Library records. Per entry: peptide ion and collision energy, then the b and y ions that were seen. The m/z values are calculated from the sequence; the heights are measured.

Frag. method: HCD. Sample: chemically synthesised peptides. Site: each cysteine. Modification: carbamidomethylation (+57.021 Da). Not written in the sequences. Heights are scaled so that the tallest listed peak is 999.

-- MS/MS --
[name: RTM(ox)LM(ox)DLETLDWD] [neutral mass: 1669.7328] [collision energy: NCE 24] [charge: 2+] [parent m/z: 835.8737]
       MZ rel. int. annotation
-----------------------------
 1351.623       999       b11
 1236.596       430       b10
 1123.512       220        b9
 1022.465       380        b8
  893.422       190        b7
  780.338       130        b6
  778.325        50        y6
  769.355       300     b12++
  676.315       260     b11++
  665.311        70        b5
  649.283       130        y5
  618.802        60     b10++
  562.260       200      b9++
  548.235        50        y4
  518.276        40        b4
  511.736        90      b8++
  447.215        50      b7++
  435.151       200        y3
  405.191        30        b3
  320.124       509        y2

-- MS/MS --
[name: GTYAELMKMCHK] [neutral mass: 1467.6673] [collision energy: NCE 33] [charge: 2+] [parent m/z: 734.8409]
       MZ rel. int. annotation
-----------------------------
 1322.569        92       b11
 1310.605       115       y10
 1185.510       115       b10
 1147.542       735        y9
 1076.505       861        y8
 1025.479       126        b9
  947.462       953        y7
  834.378       999        y6
  766.344        80        b7
  706.330       207     y11++
  703.338       815        y5
  661.788       161     b11++
  655.806       379     y10++
  635.304       207        b6
  575.243       689        y4
  574.275       368      y9++
  538.756       241      y8++
  522.219       218        b5
  474.235       126      y7++
  444.202       562        y3
  393.177       321        b4
  322.140       448        b3
  284.172       402        y2
  159.076       138        b2
  147.113       413        y1

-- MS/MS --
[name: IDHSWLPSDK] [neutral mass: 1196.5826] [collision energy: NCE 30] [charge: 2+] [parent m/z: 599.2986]
       MZ rel. int. annotation
-----------------------------
 1084.506        70        y9
 1051.484        30        b9
  969.479        70        y8
  832.420       440        y7
  752.373       260        b6
  745.388       250        y6
  639.289       230        b5
  559.309       180        y5
  542.757       390      y9++
  485.243       849      y8++
  453.209       130        b4
  446.225       999        y4
  425.216        40      b7++
  366.177       270        b3
  349.172       150        y3
  262.140       180        y2
  229.118        60        b2
  147.113       220        y1

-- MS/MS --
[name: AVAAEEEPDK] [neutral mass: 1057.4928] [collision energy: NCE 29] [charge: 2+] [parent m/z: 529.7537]
       MZ rel. int. annotation
-----------------------------
  888.395       999        y8
  817.357       310        y7
  746.320       260        y6
  617.278       110        y5
  494.235        20      y9++
  488.235        50        y4
  444.701        60      y8++
  409.182        20      y7++
  359.193       210        y3
  313.187        30        b4
  242.150       150        b3
  171.113       460        b2
  147.113        20        y1

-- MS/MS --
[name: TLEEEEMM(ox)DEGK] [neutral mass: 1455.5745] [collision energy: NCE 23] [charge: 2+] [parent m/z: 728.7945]
       MZ rel. int. annotation
-----------------------------
 1253.455        60       b10
 1242.450       999       y10
 1124.412        50        b9
 1113.407       500        y9
  984.365       370        y8
  862.350        50        b7
  855.322       300        y7
  731.309        80        b6
  726.280       210        y6
  678.271        80     y11++
  621.729       320     y10++
  602.267        70        b5
  595.239        80        y5
  473.224       170        b4
  448.204       150        y4
  344.182       250        b3
  333.177        60        y3
  215.139       759        b2
  204.134       210        y2
  147.113        60        y1